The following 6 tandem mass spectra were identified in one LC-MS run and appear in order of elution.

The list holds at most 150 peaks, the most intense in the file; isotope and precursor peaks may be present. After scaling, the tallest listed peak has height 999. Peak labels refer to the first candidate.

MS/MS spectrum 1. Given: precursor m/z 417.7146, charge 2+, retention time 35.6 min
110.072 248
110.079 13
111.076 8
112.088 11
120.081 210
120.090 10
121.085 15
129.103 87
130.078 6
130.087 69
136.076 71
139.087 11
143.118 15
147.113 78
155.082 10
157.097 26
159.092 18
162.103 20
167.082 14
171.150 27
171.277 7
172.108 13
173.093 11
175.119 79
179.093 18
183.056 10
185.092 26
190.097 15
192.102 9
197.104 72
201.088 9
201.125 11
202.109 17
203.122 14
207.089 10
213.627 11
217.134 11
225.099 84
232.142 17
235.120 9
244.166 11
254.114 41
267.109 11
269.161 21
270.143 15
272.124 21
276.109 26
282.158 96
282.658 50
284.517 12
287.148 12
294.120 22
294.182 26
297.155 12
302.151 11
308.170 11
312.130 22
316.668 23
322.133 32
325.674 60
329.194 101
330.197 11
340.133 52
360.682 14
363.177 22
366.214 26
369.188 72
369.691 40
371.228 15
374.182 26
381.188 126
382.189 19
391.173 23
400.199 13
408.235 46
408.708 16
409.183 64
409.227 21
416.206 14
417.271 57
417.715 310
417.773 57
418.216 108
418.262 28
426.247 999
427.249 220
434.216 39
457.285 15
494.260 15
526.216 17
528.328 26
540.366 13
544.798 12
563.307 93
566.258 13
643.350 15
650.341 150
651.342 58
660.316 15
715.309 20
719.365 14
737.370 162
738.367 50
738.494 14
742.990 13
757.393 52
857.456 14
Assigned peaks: 110.072 Imm-H, 111.076 Imm-H 13C, 112.088 Imm-R-NH3, 155.082 PG internal, 157.097 a2, 167.082 b2-H2O, 175.119 y1, 185.092 b2, 197.104 SH-CO internal, 207.089 SH-H2O internal, 213.627 y4^2+, 225.099 SH internal, 232.142 y2, 235.120 HP internal, 254.114 b3-H2O, 272.124 b3, 282.158 y5^2+, 282.658 y5^2+ 13C, 294.120 SSH-H2O internal, 302.151 b6^2+, 312.130 SSH internal, 316.668 y6-H2O^2+, 325.674 y6^2+, 329.194 y3, 330.197 y3 13C, 369.188 y7^2+, 369.691 y7^2+ 13C, 381.188 a4, 382.189 a4 13C, 391.173 b4-H2O, 408.235 y4-H2O, 408.708 p-H2O^2+, 409.183 b4, 417.715 p^2+, 418.216 p^2+ 13C, 426.247 y4, 427.249 y4 13C, 563.307 y5, 650.341 y6, 651.342 y6 13C, 660.316 b7, 719.365 y7-H2O, 737.370 y7, 738.367 y7 13C
Call: PSSHPPGR
Conf.: 99%
Close rivals: none
Theoretical neutral mass: 833.4144 Da; Backbone bonds with an ion: 7 of 7; Protein: Voltage-dependent L-type calcium channel subunit beta-1 (CACNB1, Q02641); Precursor neutral mass: 833.415 Da; Stretches of unproven order: none

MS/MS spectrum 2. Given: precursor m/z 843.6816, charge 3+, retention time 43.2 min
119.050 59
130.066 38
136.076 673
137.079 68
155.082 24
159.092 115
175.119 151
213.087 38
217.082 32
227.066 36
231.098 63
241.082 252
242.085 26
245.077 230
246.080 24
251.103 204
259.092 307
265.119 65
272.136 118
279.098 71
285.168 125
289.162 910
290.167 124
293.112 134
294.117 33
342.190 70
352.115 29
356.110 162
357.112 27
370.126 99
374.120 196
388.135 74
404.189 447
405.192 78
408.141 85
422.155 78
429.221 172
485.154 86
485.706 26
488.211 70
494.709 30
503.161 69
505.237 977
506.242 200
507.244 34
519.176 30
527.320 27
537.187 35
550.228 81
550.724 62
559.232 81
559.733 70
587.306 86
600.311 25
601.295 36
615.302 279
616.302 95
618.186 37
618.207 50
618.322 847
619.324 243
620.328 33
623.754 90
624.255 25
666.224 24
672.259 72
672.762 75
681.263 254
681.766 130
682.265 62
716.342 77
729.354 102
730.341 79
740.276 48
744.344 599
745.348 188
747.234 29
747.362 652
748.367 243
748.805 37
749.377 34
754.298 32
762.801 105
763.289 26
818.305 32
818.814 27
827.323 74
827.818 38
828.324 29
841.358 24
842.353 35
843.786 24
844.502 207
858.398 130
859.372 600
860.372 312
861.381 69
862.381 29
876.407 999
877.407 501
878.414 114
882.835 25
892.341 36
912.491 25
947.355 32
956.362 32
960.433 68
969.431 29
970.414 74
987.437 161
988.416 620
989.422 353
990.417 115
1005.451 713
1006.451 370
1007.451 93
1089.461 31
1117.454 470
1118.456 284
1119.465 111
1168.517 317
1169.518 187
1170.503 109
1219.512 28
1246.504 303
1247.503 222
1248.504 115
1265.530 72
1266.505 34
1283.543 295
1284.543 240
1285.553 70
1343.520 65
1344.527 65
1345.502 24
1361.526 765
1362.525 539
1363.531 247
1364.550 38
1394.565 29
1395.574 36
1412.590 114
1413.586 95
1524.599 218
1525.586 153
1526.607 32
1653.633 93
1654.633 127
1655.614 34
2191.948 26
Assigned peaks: 136.076 Imm-Y, 137.079 Imm-Y 13C, 159.092 Imm-W, 175.119 y1, 217.082 TD internal, 227.066 ED-H2O internal, 231.098 EE-CO internal, 241.082 EE-H2O internal, 242.085 EE-H2O internal 13C, 245.077 ED internal, 246.080 ED internal 13C, 251.103 DY-CO internal, 259.092 EE internal, 265.119 YE-CO internal, 272.136 y2-NH3, 279.098 DY internal, 285.168 b2, 289.162 y2, 290.167 y2 13C, 293.112 YE internal, 294.117 YE internal 13C, 342.190 b3, 356.110 EDE-H2O internal, 357.112 EDE-H2O internal 13C, 370.126 EEE-H2O internal, 374.120 EDE internal, 388.135 EEE internal, 404.189 y3, 405.192 y3 13C, 408.141 EDY internal, 422.155 YEE internal, 429.221 b4, 485.706 b8-H2O^2+, 488.211 y4-NH3, 494.709 b8^2+, 503.161 EDEE internal, 505.237 y4, 506.242 y4 13C, 507.244 y4 13C2, 537.187 EEDY internal, 550.228 b9-H2O^2+, 559.232 b9^2+, 559.733 b9^2+ 13C, 587.306 a5, 600.311 y5-H2O, 601.295 y5-NH3, 615.302 b5, 616.302 b5 13C, 618.322 y5, 619.324 y5 13C, 620.328 y5 13C2, 623.754 b10^2+, 624.255 b10^2+ 13C, 672.259 b11-H2O^2+, 672.762 b11-H2O^2+ 13C, 681.263 b11^2+, 681.766 b11^2+ 13C, 682.265 b11^2+ 13C2, 729.354 y6-H2O, 730.341 y6-NH3, 744.344 b6, 745.348 b6 13C, 747.362 y6, 748.367 y6 13C, 749.377 y6 13C2, 762.801 b12^2+, 827.323 b13^2+, 827.818 b13^2+ 13C, 828.324 b13^2+ 13C2, 841.358 b7-H2O, 858.398 y7-H2O, 859.372 b7, 860.372 b7 13C, 861.381 b7 13C2, 862.381 b7 13C3, 876.407 y7, 877.407 y7 13C, 878.414 y7 13C2, 882.835 b14-H2O^2+, 947.355 b15-H2O^2+, 956.362 b15^2+, 987.437 y8-H2O, 988.416 b8, 989.422 b8 13C, 990.417 b8 13C2, 1005.451 y8, 1006.451 y8 13C, 1007.451 y8 13C2, 1089.461 a9, 1117.454 b9, 1118.456 b9 13C, 1119.465 b9 13C2, 1168.517 y9, 1169.518 y9 13C, 1246.504 b10, 1247.503 b10 13C, 1248.504 b10 13C2, 1265.530 y10-H2O, 1266.505 y10-NH3, 1283.543 y10, 1284.543 y10 13C, 1285.553 y10 13C2, 1343.520 b11-H2O, 1344.527 b11-H2O 13C, 1361.526 b11, 1362.525 b11 13C, 1363.531 b11 13C2, 1394.565 y11-H2O, 1395.574 y11-H2O 13C, 1412.590 y11, 1413.586 y11 13C, 1524.599 b12, 1653.633 b13, 1654.633 b13 13C
Call: RQGSWEDEEEDYEEELTDNR
Conf.: 99%
Close rivals: none
Theoretical neutral mass: 2528.0211 Da; Backbone bonds with an ion: 18 of 19; Protein: Voltage-dependent L-type calcium channel subunit beta-1 (CACNB1, Q02641); Precursor neutral mass: 2528.023 Da; Stretches of unproven order: R1-Q2

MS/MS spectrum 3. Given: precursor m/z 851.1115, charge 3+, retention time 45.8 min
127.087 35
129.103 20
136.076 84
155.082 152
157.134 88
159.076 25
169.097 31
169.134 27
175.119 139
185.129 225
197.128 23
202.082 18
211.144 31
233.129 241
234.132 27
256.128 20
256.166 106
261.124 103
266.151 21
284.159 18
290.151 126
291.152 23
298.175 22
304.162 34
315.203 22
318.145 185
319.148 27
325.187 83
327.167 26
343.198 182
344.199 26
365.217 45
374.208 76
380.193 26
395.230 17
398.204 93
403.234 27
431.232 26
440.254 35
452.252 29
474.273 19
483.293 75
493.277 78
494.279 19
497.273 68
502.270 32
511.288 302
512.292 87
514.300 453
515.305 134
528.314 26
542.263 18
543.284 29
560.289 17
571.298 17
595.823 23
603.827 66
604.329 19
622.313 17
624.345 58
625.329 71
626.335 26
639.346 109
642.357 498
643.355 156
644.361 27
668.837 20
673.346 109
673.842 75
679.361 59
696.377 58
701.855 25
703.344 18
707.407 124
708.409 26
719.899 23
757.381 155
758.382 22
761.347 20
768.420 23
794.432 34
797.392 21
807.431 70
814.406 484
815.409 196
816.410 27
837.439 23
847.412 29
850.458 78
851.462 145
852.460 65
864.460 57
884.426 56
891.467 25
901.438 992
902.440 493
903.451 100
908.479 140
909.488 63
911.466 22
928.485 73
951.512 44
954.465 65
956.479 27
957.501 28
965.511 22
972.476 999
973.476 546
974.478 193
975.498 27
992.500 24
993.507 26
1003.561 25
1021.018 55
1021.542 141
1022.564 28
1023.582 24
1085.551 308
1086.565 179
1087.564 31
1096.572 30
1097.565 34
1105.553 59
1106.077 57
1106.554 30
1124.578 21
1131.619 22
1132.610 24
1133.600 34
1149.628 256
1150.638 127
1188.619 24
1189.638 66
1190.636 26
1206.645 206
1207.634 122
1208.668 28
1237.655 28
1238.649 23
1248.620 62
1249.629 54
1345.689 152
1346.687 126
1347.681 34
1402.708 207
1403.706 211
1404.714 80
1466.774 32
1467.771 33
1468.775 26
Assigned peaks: 127.087 GP-CO internal, 136.076 Imm-Y, 155.082 GP internal, 157.134 a2, 159.076 AS internal, 169.097 PA internal, 169.134 PV-CO internal, 175.119 y1, 185.129 b2, 197.128 PV internal, 202.082 SN internal, 211.144 PL internal, 233.129 PY-CO internal, 234.132 PY-CO internal 13C, 256.128 ASP internal, 256.166 b3, 261.124 PY internal, 266.151 PAP internal, 284.159 PVS internal, 304.162 y2, 315.203 a4, 318.145 GPY internal, 319.148 GPY internal 13C, 325.187 b4-H2O, 327.167 AASP internal, 343.198 b4, 344.199 b4 13C, 365.217 PAPV internal, 374.208 PYL internal, 398.204 PVSN internal, 431.232 GPYL internal, 440.254 b5, 452.252 PAPVS internal, 483.293 a6, 493.277 b6-H2O, 494.279 b6-H2O 13C, 497.273 y4-NH3, 511.288 b6, 512.292 b6 13C, 514.300 y4, 515.305 y4 13C, 543.284 y10^2+, 624.345 y5-H2O, 625.329 y5-NH3, 626.335 y5-NH3 13C, 639.346 PVSNLQ internal, 642.357 y5, 643.355 y5 13C, 644.361 y5 13C2, 673.346 y12^2+, 673.842 y12^2+ 13C, 701.855 y13^2+, 707.407 b8, 708.409 b8 13C, 757.381 y6, 758.382 y6 13C, 794.432 b9, 797.392 y7-NH3, 814.406 y7, 815.409 y7 13C, 816.410 y7 13C2, 884.426 y8-NH3, 891.467 b10-NH3, 901.438 y8, 902.440 y8 13C, 908.479 b10, 909.488 b10 13C, 954.465 y9-H2O, 972.476 y9, 973.476 y9 13C, 974.478 y9 13C2, 1003.561 b11-H2O, 1021.018 y19^2+, 1085.551 y10, 1096.572 y21-NH3^2+, 1131.619 b12-H2O, 1132.610 b12-NH3, 1149.628 b12, 1150.638 b12 13C, 1188.619 b13-H2O, 1189.638 b13-NH3, 1190.636 b13-NH3 13C, 1206.645 b13, 1248.620 y11, 1249.629 y11 13C, 1345.689 y12, 1346.687 y12 13C, 1347.681 y12 13C2, 1402.708 y13, 1403.706 y13 13C, 1404.714 y13 13C2, 1466.774 b15, 1467.771 b15 13C, 1468.775 b15 13C2
Call: LAASPAPVSNLQGPYLASGDQPLER
Conf.: 99%
Close rivals: none
Theoretical neutral mass: 2550.3078 Da; Backbone bonds with an ion: 20 of 24; Protein: Voltage-dependent L-type calcium channel subunit beta-1 (CACNB1, Q02641); Precursor neutral mass: 2550.313 Da; Stretches of unproven order: L1-A2, P7-V8, L11-Q12, P22-L23

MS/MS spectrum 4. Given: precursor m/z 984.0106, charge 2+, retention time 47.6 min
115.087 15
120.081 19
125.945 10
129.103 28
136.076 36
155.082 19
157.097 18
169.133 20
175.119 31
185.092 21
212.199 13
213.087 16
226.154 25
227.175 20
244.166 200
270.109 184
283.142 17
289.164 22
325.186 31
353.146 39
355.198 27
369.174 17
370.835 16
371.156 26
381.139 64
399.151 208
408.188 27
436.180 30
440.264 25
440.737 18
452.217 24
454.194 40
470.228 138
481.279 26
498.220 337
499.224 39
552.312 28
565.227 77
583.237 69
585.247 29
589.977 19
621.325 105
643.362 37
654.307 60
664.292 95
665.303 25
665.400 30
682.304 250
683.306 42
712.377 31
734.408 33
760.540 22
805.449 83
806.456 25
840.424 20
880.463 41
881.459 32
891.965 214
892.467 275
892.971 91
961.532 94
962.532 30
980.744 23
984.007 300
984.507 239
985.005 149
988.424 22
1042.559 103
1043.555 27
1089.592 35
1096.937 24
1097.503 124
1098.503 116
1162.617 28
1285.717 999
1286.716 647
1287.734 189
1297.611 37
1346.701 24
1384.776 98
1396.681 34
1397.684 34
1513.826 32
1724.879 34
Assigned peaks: 120.081 Imm-F, 129.103 y1-H2O, 155.082 PG internal, 157.097 a2, 185.092 b2, 226.154 y2-H2O, 244.166 y2, 270.109 PGD internal, 325.186 PVQ internal, 355.198 y3-H2O, 399.151 PGDE internal, 436.180 b5-H2O, 454.194 b5, 481.279 PVQGV internal, 498.220 PGDEV internal, 499.224 PGDEV internal 13C, 552.312 PVQGVA internal, 565.227 b6-H2O, 583.237 b6, 621.325 y5, 643.362 y12^2+, 654.307 a7, 664.292 b7-H2O, 682.304 b7, 683.306 b7 13C, 734.408 y6, 805.449 y7, 806.456 y7 13C, 891.965 y17^2+, 892.467 y17^2+ 13C, 892.971 y17^2+ 13C2, 961.532 y9, 962.532 y9 13C, 984.007 p^2+, 984.507 p^2+ 13C, 985.005 p^2+ 13C2, 1089.592 y10, 1285.717 y12, 1286.716 y12 13C, 1346.701 b14, 1384.776 y13, 1513.826 y14
Call: PSPGDEVPVQGVAITFEPK
Conf.: 99%
Close rivals: none
Theoretical neutral mass: 1966.0048 Da; Backbone bonds with an ion: 10 of 18; Protein: Voltage-dependent L-type calcium channel subunit beta-1 (CACNB1, Q02641); Precursor neutral mass: 1966.007 Da; Stretches of unproven order: P1-S2, P3-D5, P8-V9, G11-V12, T15-E17, P18-K19

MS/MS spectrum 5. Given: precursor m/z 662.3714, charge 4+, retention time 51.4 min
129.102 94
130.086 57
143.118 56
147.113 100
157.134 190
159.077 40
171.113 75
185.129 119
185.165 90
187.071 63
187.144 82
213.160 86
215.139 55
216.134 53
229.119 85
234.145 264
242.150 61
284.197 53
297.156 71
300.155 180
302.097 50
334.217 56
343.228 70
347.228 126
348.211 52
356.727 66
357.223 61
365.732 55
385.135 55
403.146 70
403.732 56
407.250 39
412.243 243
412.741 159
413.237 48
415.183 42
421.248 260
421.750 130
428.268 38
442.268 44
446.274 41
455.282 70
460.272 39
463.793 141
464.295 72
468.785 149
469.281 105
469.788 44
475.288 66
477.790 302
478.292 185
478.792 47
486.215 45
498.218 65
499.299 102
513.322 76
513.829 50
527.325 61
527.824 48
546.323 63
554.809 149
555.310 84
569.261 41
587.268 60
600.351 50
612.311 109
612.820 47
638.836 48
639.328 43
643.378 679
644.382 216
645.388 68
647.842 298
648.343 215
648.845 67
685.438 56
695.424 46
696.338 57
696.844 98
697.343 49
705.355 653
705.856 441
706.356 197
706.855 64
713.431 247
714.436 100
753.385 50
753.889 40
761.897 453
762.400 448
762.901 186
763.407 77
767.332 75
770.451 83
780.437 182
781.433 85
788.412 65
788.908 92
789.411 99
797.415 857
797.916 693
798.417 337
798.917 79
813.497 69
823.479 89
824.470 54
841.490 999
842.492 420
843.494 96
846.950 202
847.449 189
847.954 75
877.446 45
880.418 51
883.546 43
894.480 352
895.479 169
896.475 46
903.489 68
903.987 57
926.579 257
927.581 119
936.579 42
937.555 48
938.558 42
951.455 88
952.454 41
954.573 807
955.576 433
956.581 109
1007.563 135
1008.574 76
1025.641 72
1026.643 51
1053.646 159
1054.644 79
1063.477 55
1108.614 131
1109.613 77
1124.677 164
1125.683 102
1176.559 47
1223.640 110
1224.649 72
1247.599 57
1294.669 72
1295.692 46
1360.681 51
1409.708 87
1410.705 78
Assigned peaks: 129.102 y1-H2O, 130.086 y1-NH3, 147.113 y1, 215.139 a2, 216.134 y2-H2O, 234.145 y2, 297.156 PAQ internal, 300.155 LDA internal, 302.097 DAD internal, 347.228 y3, 403.146 DADT internal, 415.183 LDAD internal, 475.288 y4, 499.299 RTLQ internal, 546.323 y5, 554.809 y10^2+, 555.310 y10^2+ 13C, 638.836 y12-H2O^2+, 639.328 y12-NH3^2+, 643.378 y6, 644.382 y6 13C, 645.388 y6 13C2, 647.842 y12^2+, 648.343 y12^2+ 13C, 648.845 y12^2+ 13C2, 696.844 y13-NH3^2+, 697.343 y13-NH3^2+ 13C, 705.355 y13^2+, 705.856 y13^2+ 13C, 706.356 y13^2+ 13C2, 706.855 y13^2+ 13C3, 753.385 y14-NH3^2+, 753.889 y14-NH3^2+ 13C, 761.897 y14^2+, 762.400 y14^2+ 13C, 762.901 y14^2+ 13C2, 763.407 y14^2+ 13C3, 780.437 y7, 781.433 y7 13C, 877.446 y8-NH3, 894.480 y8, 895.479 y8 13C, 896.475 y8 13C2, 1007.563 y9, 1008.574 y9 13C, 1108.614 y10, 1109.613 y10 13C, 1223.640 y11, 1224.649 y11 13C, 1294.669 y12, 1409.708 y13, 1410.705 y13 13C
Call: ELARTLQLVVLDADTINHPAQLSK via the M+1 peak
Conf.: 85%
Close rivals: ELARTLQ(+0.98)LVVLDADTINHPAQLSK (confidence 5%)
Either deamidation, or the instrument picked a heavier isotope.
Theoretical neutral mass: 2644.4548 Da; Backbone bonds with an ion: 14 of 23; Protein: Voltage-dependent L-type calcium channel subunit beta-2 (CACNB2, Q08289); Precursor neutral mass: 2645.456 Da (M+1 peak); Stretches of unproven order: E1-V10

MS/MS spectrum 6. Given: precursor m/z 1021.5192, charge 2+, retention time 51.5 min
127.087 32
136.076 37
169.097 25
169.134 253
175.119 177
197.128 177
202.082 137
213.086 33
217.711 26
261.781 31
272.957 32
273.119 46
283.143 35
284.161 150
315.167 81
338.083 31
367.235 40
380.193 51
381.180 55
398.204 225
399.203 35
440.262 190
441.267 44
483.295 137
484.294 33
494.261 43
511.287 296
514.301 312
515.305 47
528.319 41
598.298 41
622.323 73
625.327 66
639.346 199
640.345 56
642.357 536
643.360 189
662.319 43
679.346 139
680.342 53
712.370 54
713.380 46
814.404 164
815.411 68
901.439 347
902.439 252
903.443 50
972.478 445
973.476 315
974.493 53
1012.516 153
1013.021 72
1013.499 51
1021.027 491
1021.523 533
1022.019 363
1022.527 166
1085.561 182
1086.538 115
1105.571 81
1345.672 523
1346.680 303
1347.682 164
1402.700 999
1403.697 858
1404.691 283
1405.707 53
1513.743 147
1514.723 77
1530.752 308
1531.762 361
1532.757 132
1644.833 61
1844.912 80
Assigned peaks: 136.076 Imm-Y, 169.134 a2, 175.119 y1, 197.128 b2, 202.082 SN internal, 284.161 b3, 315.167 SNL internal, 380.193 b4-H2O, 381.180 b4-NH3, 398.204 b4, 483.295 a5, 484.294 a5 13C, 494.261 b5-NH3, 511.287 b5, 514.301 y4, 515.305 y4 13C, 622.323 b6-NH3, 625.327 y5-NH3, 639.346 b6, 640.345 b6 13C, 642.357 y5, 643.360 y5 13C, 679.346 b7-NH3, 814.404 y7, 815.411 y7 13C, 901.439 y8, 902.439 y8 13C, 903.443 y8 13C2, 972.478 y9, 973.476 y9 13C, 1012.516 p-NH3^2+, 1013.021 p-NH3^2+ 13C, 1021.027 p^2+, 1021.523 p^2+ 13C, 1022.019 p^2+ 13C2, 1022.527 p^2+ 13C3, 1085.561 y10, 1345.672 y12, 1346.680 y12 13C, 1347.682 y12 13C2, 1402.700 y13, 1403.697 y13 13C, 1404.691 y13 13C2, 1405.707 y13 13C3, 1513.743 y14-NH3, 1530.752 y14, 1531.762 y14 13C, 1532.757 y14 13C2, 1844.912 y17
Call: PVSNLQGPYLASGDQPLER via the M+1 peak
Conf.: 90%
Close rivals: none
Theoretical neutral mass: 2040.0276 Da; Backbone bonds with an ion: 13 of 18; Protein: Voltage-dependent L-type calcium channel subunit beta-1 (CACNB1, Q02641); Precursor neutral mass: 2041.024 Da (M+1 peak); Stretches of unproven order: P1-V2, P8-Y9, G13-D14, P16-E18

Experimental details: Species: Homo sapiens. Fragmentation used: HCD.